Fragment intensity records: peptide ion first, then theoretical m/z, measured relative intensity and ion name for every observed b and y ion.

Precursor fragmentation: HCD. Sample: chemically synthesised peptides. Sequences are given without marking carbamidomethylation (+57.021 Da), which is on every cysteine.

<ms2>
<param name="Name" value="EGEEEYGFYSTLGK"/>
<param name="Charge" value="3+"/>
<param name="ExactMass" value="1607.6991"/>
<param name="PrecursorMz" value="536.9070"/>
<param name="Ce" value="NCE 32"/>
<peak_mz>147.11 187.07 204.13 316.11 317.22 334.68 408.22 418.27 445.16 505.30 574.20 668.36 737.26 794.28 815.43 872.45 941.35</peak_mz>
<rel_int>708 446 1000 369 539 62 77 123 338 508 554 754 92 584 123 108 154</rel_int>
<ann>"y1" "b2" "y2" "b3" "y3" "y6²⁺" "y7²⁺" "y4" "b4" "y5" "b5" "y6" "b6" "b7" "y7" "y8" "b8"</ann>
</ms2>

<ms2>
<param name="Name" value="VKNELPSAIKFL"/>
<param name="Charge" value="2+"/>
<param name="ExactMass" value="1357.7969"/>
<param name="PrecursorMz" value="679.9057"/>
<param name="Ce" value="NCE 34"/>
<peak_mz>132.10 228.17 279.17 342.21 407.27 471.26 520.35 566.32 584.34 614.36 630.37 678.42 681.39 768.43 775.47 839.46 888.56 952.55 1017.60 1080.64 1131.64 1227.71</peak_mz>
<rel_int>520 550 740 330 1000 230 160 140 440 150 140 40 40 80 960 340 160 420 90 70 430 50</rel_int>
<ann>"y1" "b2" "y2" "b3" "y3" "b4" "y4" "y10²⁺" "b5" "b11²⁺" "y11²⁺" "y6" "b6" "b7" "y7" "b8" "y8" "b9" "y9" "b10" "y10" "b11"</ann>
</ms2>

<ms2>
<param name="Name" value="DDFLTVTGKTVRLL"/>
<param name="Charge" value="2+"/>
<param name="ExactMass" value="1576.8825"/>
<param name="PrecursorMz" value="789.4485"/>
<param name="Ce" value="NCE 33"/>
<peak_mz>132.10 231.06 245.19 378.13 393.76 401.29 444.29 491.21 493.82 500.36 544.35 592.26 600.89 601.40 667.36 674.42 691.33 723.90 729.50 731.94 786.52 792.38 887.57 986.64 1087.68 1200.77</peak_mz>
<rel_int>20 310 20 1000 20 90 130 180 110 70 250 180 160 270 60 120 10 20 90 40 480 10 850 390 570 100</rel_int>
<ann>"y1" "b2" "y2" "b3" "y7²⁺" "y3" "y8²⁺" "b4" "y9²⁺" "y4" "y10²⁺" "b5" "y11²⁺" "y5" "b12²⁺" "y12²⁺" "b6" "b13²⁺" "y6" "y13²⁺" "y7" "b7" "y8" "y9" "y10" "y11"</ann>
</ms2>

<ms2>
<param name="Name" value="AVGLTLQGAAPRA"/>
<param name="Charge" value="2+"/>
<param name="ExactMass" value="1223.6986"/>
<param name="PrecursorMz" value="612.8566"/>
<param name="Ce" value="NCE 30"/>
<peak_mz>171.11 228.13 246.16 335.69 341.22 343.21 392.23 414.25 442.27 442.75 485.28 499.29 542.30 555.35 568.33 670.36 683.41 783.45 882.50 884.49 997.58 1054.60</peak_mz>
<rel_int>360 620 20 50 130 360 50 290 130 40 120 30 990 70 30 870 40 600 30 1000 80 480</rel_int>
<ann>"b2" "b3" "y2" "y7²⁺" "b4" "y3" "y8²⁺" "y4" "b5" "y9²⁺" "y5" "y10²⁺" "y6" "b6" "b12²⁺" "y7" "b7" "y8" "b10" "y9" "y10" "y11"</ann>
</ms2>

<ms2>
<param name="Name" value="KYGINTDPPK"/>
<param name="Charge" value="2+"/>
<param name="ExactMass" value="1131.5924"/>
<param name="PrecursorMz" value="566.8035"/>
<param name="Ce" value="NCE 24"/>
<peak_mz>244.17 292.17 341.22 462.27 671.34 792.39 841.44 889.44 1004.50</peak_mz>
<rel_int>30 10 1000 10 10 790 50 10 80</rel_int>
<ann>"y2" "b2" "y3" "b4" "y6" "b7" "y8" "b8" "y9"</ann>
</ms2>

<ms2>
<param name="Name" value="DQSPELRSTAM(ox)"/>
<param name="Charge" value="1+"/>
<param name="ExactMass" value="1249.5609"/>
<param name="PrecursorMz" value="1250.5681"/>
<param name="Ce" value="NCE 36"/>
<peak_mz>166.05 237.09 244.09 331.12 425.17 557.22 581.27 670.30 694.36 826.41 913.44 920.45 1014.49 1085.52 1135.54</peak_mz>
<rel_int>40 40 200 200 120 280 40 280 760 800 200 120 160 640 1000</rel_int>
<ann>"y1" "y2" "b2" "b3" "y4" "b5" "y5" "b6" "y6" "b7" "b8" "y8" "b9" "b10" "y10"</ann>
</ms2>

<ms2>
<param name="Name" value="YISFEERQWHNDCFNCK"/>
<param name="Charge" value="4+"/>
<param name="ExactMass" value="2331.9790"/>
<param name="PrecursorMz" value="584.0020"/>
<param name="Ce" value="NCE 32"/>
<peak_mz>147.11 277.15 307.14 421.19 547.71 565.24 568.25 657.27 686.28 723.98 728.29 782.83 843.31 847.35 911.87 957.36 985.41 1028.92 1094.41</peak_mz>
<rel_int>80 90 110 60 70 50 50 100 1000 160 90 30 80 40 120 170 50 50 40</rel_int>
<ann>"y1" "b2" "y2" "y3" "y8²⁺" "y12³⁺" "y4" "y14³⁺" "y15³⁺" "y16³⁺" "y5" "y11²⁺" "y6" "y12²⁺" "y13²⁺" "y7" "y14²⁺" "y15²⁺" "y8"</ann>
</ms2>

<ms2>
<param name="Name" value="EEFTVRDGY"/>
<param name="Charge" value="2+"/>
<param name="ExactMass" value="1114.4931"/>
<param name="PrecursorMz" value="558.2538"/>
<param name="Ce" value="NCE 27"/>
<peak_mz>182.08 239.10 259.09 354.13 355.68 406.16 429.21 510.23 609.30 710.35 762.38 857.42 877.41 934.43 986.46</peak_mz>
<rel_int>170 50 330 40 50 20 180 730 730 1000 20 920 10 30 40</rel_int>
<ann>"y1" "y2" "b2" "y3" "y6²⁺" "b3" "y7²⁺" "y4" "y5" "y6" "b6" "y7" "b7" "b8" "y8"</ann>
</ms2>

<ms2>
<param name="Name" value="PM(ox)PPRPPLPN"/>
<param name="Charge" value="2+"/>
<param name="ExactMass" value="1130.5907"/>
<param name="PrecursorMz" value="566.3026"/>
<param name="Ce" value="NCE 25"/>
<peak_mz>133.06 230.11 245.10 444.26 500.28 517.78 790.46 887.51 902.49</peak_mz>
<rel_int>31 77 631 154 31 46 31 1000 92</rel_int>
<ann>"y1" "y2" "b2" "y8²⁺" "b9²⁺" "y9²⁺" "y7" "y8" "b8"</ann>
</ms2>

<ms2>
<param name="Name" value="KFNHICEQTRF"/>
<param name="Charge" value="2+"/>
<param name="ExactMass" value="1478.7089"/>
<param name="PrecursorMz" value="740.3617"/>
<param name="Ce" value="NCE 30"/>
<peak_mz>166.09 276.17 322.19 390.21 423.24 527.27 529.25 545.76 551.29 602.78 640.36 657.82 676.31 680.34 800.39 840.37 929.43 953.45 1057.49 1090.51 1204.55 1351.62</peak_mz>
<rel_int>50 70 70 130 110 300 60 330 170 680 270 280 510 130 40 1000 60 700 60 430 250 100</rel_int>
<ann>"y1" "b2" "y2" "b3" "y3" "b4" "b8²⁺" "y8²⁺" "y4" "y9²⁺" "b5" "b10²⁺" "y10²⁺" "y5" "b6" "y6" "b7" "y7" "b8" "y8" "y9" "y10"</ann>
</ms2>

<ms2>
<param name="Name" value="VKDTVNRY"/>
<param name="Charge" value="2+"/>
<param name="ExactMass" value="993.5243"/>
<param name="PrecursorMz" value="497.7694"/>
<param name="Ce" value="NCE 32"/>
<peak_mz>182.08 228.17 338.18 343.20 407.23 448.24 452.23 551.29 652.34 767.37 895.46</peak_mz>
<rel_int>40 60 20 50 30 250 50 60 280 1000 80</rel_int>
<ann>"y1" "b2" "y2" "b3" "b7²⁺" "y7²⁺" "y3" "y4" "y5" "y6" "y7"</ann>
</ms2>

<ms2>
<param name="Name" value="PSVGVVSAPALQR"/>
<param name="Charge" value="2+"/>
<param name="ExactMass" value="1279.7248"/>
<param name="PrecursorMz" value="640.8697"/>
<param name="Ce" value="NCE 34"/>
<peak_mz>175.12 185.09 284.16 303.18 341.18 416.26 440.25 487.30 539.32 584.35 626.35 655.39 742.42 841.49 940.56 997.58 1096.65 1183.68</peak_mz>
<rel_int>210 1000 310 60 880 30 410 20 80 480 10 220 860 920 170 680 220 180</rel_int>
<ann>"y1" "b2" "b3" "y2" "b4" "y3" "b5" "y4" "b6" "y5" "b7" "y6" "y7" "y8" "y9" "y10" "y11" "y12"</ann>
</ms2>

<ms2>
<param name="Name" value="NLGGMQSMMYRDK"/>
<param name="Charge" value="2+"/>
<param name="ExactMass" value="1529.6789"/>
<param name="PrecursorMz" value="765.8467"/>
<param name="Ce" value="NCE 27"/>
<peak_mz>228.13 342.18 418.24 581.30 623.77 652.28 708.83 712.34 843.39 930.42 1058.48 1189.52 1246.54 1303.56</peak_mz>
<rel_int>417 83 167 167 167 1000 333 167 167 417 333 167 167 667</rel_int>
<ann>"b2" "b4" "y3" "y4" "y10²⁺" "y11²⁺" "y12²⁺" "y5" "y6" "y7" "y8" "y9" "y10" "y11"</ann>
</ms2>